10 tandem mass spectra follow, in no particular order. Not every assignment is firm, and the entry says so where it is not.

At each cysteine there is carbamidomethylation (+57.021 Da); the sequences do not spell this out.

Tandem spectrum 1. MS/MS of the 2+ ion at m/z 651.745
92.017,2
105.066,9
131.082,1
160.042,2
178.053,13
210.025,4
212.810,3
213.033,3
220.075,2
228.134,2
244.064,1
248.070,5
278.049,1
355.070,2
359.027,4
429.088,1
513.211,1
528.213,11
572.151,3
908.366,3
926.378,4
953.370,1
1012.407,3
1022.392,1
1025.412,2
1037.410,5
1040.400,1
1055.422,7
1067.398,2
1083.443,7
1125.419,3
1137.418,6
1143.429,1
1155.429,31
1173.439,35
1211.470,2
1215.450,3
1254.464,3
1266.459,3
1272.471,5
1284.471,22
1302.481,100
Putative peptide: none found
Measured neutral mass: 1301.475 Da

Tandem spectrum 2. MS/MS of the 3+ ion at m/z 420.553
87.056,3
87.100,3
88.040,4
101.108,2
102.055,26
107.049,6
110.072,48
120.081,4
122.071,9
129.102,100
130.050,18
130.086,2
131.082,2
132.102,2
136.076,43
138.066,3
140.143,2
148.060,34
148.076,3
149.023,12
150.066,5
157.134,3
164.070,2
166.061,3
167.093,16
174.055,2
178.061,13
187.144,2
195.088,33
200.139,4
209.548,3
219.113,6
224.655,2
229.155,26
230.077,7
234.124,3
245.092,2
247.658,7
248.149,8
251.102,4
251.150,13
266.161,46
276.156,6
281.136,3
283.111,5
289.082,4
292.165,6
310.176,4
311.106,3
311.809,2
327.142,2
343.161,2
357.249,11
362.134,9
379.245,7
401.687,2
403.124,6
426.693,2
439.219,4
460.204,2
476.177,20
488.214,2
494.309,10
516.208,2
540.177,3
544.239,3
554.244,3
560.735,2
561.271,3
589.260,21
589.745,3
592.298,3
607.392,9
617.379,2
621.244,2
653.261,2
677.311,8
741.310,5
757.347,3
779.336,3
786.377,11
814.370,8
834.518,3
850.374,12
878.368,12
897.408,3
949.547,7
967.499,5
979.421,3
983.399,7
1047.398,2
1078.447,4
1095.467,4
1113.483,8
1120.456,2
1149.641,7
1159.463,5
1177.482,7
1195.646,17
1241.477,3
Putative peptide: M[Oxidation]YDNILHKPL [0.99]
Calculated mass: 1258.6380 Da
Measured neutral mass: 1258.637 Da
Peak assignments:
ion	m/z
Imm-N	87.056
Imm-D	88.040
Imm-K	101.108
Imm-H	110.072
y1	132.102
Imm-Y	136.076
y2	229.155
y4++	247.658
a2	283.111
b2	311.106
int. DNI	343.161
y3	357.249
b3-CH4SO	362.134
int. LHK	379.245
b4-CH4SO	476.177
y4	494.309
b4	540.177
b5-CH4SO	589.260
y5	607.392
b5	653.261
y7	834.518
y8	949.547
b8-CH4SO	967.499

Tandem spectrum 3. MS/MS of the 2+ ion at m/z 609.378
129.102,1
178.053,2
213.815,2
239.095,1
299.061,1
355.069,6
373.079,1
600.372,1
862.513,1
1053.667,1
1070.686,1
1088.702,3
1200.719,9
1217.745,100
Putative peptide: AKRLIGRKFE [0.60]
Measured neutral mass: 1216.741 Da
Peak assignments:
ion	m/z
p-H2O++	600.372
y7	862.513
b9-NH3	1053.667
b9	1070.686
p	1217.745

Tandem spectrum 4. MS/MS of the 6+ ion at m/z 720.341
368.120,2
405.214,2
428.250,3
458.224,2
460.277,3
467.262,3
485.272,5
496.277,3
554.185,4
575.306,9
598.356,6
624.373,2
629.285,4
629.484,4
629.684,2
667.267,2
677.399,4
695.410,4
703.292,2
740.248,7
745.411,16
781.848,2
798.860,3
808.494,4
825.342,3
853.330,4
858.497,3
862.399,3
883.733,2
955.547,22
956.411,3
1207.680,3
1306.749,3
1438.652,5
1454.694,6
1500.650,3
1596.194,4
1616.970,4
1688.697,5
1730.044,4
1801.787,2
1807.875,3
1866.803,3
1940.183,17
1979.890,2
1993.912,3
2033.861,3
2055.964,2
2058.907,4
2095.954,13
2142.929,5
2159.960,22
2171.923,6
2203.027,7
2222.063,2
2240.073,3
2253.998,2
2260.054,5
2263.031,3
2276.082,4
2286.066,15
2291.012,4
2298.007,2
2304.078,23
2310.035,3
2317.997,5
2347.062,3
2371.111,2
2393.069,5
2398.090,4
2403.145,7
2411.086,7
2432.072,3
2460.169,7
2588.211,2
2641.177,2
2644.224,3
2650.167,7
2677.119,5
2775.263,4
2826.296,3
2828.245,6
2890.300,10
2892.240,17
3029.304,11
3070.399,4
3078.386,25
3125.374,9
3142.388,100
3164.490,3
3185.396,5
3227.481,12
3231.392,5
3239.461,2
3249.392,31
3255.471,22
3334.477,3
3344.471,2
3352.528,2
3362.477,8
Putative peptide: IHLEGRCGGRM[Dioxidation]FDCRDVAFTVGEGEDHDIPIGIDKALE [0.30]
Measured neutral mass: 4316.002 Da
Peak assignments:
ion	m/z
y4	460.277
y5	575.306
y7	745.411
y8	858.497
y9	955.547
y17	1807.875
b19	2310.035
b20-H2O	2393.069
b20	2411.086
b28-H2O	3231.392
b28	3249.392
a29	3334.477
b29-H2O	3344.471
b29	3362.477

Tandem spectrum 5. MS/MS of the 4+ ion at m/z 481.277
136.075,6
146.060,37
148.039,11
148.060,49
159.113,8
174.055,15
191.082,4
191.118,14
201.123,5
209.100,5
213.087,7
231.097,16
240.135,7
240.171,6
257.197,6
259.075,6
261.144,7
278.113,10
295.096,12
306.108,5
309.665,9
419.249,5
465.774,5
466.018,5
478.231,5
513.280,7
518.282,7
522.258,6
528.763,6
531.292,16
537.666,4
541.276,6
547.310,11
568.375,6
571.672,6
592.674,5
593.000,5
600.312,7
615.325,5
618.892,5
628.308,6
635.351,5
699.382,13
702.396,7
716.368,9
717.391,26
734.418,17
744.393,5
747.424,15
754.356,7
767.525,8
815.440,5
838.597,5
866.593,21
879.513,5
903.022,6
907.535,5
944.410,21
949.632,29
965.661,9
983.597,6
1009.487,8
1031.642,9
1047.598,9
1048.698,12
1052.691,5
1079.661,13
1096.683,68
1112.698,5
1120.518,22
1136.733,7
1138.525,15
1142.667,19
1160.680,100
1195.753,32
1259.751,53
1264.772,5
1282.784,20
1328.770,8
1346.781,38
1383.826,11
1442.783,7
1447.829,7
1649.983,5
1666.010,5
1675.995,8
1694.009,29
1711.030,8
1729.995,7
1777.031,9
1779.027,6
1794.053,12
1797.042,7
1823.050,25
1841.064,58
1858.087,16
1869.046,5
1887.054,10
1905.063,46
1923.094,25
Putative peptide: KKW[Dioxidation]TSVIRLQKKVM[Oxidation]E [0.90]
Calculated mass: 1921.0819 Da
Measured neutral mass: 1921.079 Da
Peak assignments:
ion	m/z
y1	148.060
y2-CH4SO	231.097
b2-NH3	240.171
b2	257.197
y2	295.096
y4	522.258
b14-NH3++	879.513
y8-CH4SO	983.597
y8	1047.598
y9-CH4SO	1096.683
y9-H2O	1142.667
y9	1160.680
y10-CH4SO	1195.753
y10	1259.751
y11-CH4SO	1282.784
y11-H2O	1328.770
y11	1346.781
y12-CH4SO	1383.826
y12	1447.829
b14-CH4SO	1711.030
y14-CH4SO	1729.995

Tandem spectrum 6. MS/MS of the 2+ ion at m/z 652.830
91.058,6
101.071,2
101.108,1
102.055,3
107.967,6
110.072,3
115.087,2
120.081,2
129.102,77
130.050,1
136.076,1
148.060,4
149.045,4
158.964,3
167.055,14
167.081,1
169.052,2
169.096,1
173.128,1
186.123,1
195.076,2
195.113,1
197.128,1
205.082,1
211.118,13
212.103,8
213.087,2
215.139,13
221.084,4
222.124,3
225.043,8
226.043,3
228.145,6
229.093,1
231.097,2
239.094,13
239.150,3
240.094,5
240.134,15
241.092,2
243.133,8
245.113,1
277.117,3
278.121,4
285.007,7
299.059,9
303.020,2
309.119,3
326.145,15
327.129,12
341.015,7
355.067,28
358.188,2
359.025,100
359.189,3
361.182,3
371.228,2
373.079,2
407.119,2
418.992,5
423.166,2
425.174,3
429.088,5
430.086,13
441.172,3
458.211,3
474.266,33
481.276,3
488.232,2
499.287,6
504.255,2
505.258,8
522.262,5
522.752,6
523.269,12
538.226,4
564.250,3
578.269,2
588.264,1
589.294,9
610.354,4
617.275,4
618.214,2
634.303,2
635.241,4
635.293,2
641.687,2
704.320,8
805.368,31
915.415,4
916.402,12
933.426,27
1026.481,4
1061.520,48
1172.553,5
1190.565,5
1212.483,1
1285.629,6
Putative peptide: LEKQTDDLRGE with an M+1 precursor [0.99]
Calculated mass: 1302.6416 Da
Measured neutral mass: 1303.645 Da (M+1 peak)
Peak assignments:
ion	m/z
Imm-Q	101.071
Imm-K	101.108
Imm-E	102.055
y1-H2O	130.050
y1	148.060
y2	205.082
a2	215.139
b2	243.133
b6++	358.188
y3	361.182
b3	371.228
y8-H2O++	458.211
y4	474.266
b4-H2O	481.276
b4	499.287
y9-H2O++	522.262
y9-NH3++	522.752
y5	589.294
y6	704.320
y7	805.368
y8-H2O	915.415
y8-NH3	916.402
y8	933.426
y9	1061.520
y10-H2O	1172.553
y10	1190.565

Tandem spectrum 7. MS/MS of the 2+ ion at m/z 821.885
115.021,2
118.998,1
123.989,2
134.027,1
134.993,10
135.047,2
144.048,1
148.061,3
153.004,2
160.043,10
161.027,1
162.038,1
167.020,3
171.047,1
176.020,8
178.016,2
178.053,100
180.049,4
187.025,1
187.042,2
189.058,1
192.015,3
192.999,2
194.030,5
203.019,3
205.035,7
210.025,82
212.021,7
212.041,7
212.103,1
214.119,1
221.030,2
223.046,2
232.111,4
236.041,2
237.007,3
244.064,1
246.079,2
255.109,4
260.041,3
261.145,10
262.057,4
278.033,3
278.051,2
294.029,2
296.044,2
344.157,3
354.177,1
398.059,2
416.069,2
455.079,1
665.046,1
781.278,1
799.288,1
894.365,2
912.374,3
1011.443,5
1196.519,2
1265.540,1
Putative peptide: CVSSDYSIVNASVLE [0.90]
Calculated mass: 1641.7556 Da
Measured neutral mass: 1641.755 Da
Peak assignments:
ion	m/z
y1	148.061
a2	232.111
y2	261.145
b7-H2O	781.278
b7	799.288
b8-H2O	894.365
b8	912.374
b9	1011.443
b11	1196.519
b12-H2O	1265.540

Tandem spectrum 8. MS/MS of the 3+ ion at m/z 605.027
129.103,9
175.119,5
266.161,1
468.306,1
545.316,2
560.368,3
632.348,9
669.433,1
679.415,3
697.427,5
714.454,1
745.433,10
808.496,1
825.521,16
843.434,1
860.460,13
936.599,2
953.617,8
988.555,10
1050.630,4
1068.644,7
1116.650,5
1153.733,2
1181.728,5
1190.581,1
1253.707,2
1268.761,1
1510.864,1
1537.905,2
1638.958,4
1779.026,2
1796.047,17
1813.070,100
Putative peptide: FKRKHKKDISQNKR [0.98]
Calculated mass: 1812.0595 Da
Measured neutral mass: 1812.059 Da
Peak assignments:
ion	m/z
y1	175.119
int. KH	266.161
b7-H2O++	468.306
y4	545.316
b4	560.368
y5	632.348
a5	669.433
b5-H2O	679.415
b5	697.427
y6	745.433
b6-NH3	808.496
b6	825.521
y7-NH3	843.434
y7	860.460
b7-NH3	936.599
b7	953.617
y8	988.555
b8-H2O	1050.630
b8	1068.644
y9	1116.650
a9	1153.733
b9	1181.728
y10	1253.707
b10	1268.761
b12	1510.864
y12	1537.905
b13	1638.958
p	1813.070

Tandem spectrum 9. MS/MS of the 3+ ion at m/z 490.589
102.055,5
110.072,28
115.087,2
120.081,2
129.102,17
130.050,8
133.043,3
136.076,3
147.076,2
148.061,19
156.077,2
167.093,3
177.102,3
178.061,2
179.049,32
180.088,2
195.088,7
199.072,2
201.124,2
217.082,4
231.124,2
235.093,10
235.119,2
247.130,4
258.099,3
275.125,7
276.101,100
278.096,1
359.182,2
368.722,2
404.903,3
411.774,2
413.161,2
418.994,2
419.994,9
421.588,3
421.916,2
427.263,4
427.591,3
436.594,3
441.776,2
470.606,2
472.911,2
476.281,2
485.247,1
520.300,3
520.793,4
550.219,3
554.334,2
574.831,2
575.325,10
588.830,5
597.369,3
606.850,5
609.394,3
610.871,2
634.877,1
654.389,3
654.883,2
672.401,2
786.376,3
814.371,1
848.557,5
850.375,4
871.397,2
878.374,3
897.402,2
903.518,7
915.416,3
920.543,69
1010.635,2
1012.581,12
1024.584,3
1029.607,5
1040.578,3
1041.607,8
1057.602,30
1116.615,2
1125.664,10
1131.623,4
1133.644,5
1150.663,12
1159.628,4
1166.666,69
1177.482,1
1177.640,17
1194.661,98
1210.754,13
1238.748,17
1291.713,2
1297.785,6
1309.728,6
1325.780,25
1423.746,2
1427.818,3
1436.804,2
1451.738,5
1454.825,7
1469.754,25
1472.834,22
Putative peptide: APRKRVPDHHPC [0.90]
Calculated mass: 1468.7470 Da
Measured neutral mass: 1468.745 Da
Peak assignments:
ion	m/z
Imm-H	110.072
Imm-C(cam)	133.043
y1	179.049
int. HP	235.119
int. HH-CO	247.130
int. HH	275.125
y2	276.101
y3	413.161
b9-H2O++	520.300
b9-NH3++	520.793
y4	550.219
b10-H2O++	588.830
b5	609.394
b8-NH3	903.518
b8	920.543
a9	1029.607
b9-NH3	1040.578
b9	1057.602
a10	1166.666
b10-NH3	1177.640
b10	1194.661
b11	1291.713
p	1469.754

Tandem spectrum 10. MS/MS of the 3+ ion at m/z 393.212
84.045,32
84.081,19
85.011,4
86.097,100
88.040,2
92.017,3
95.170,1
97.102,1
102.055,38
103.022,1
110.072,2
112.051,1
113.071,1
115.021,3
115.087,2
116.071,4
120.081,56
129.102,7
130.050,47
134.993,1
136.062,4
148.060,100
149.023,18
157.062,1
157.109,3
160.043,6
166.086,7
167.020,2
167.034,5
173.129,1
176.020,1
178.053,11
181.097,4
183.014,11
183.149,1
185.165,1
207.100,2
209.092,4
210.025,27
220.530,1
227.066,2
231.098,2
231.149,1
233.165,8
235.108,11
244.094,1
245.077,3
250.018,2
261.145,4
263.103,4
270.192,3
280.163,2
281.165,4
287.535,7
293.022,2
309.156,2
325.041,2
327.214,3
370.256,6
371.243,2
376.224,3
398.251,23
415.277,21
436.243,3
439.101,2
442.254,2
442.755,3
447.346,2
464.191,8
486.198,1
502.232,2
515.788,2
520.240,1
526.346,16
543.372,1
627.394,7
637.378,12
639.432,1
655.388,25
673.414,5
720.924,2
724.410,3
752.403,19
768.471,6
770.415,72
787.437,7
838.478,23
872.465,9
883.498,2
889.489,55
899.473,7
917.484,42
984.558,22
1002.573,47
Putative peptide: RLGAKEDFLE [0.99]
Calculated mass: 1176.6139 Da
Measured neutral mass: 1176.614 Da
Peak assignments:
ion	m/z
Imm-E-H2O	84.045
Imm-K-NH3	84.081
Imm-L/I	86.097
Imm-D	88.040
Imm-E	102.055
Imm-F	120.081
y1-H2O	130.050
y1	148.060
int. ED-H2O	227.066
int. DF-CO	235.108
int. ED	245.077
y2	261.145
int. DF	263.103
b2	270.192
b3	327.214
a4	370.256
b4	398.251
b9++	515.788
int. KEDF	520.240
b5	526.346
a6	627.394
b6-H2O	637.378
b6	655.388
b7-H2O	752.403
b7	770.415
a8	889.489
b8-H2O	899.473
b8	917.484

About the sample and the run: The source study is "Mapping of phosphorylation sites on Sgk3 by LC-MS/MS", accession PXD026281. Species of origin: Homo sapiens. The study maps phosphorylation sites on recombinant human Sgk3 kinase purified from two expression hosts, insect Sf9 cells and human HEK 293T cells, to check stimulation loop, turn motif and hydrophobic motif phosphorylation. Each purified protein was digested with GluC and analysed by LC-MS/MS. Enzyme used for proteolysis: Glu-C. MS instrument: Q Exactive. Where isotope peaks gave a fragment's charge, it was converted to its singly charged m/z.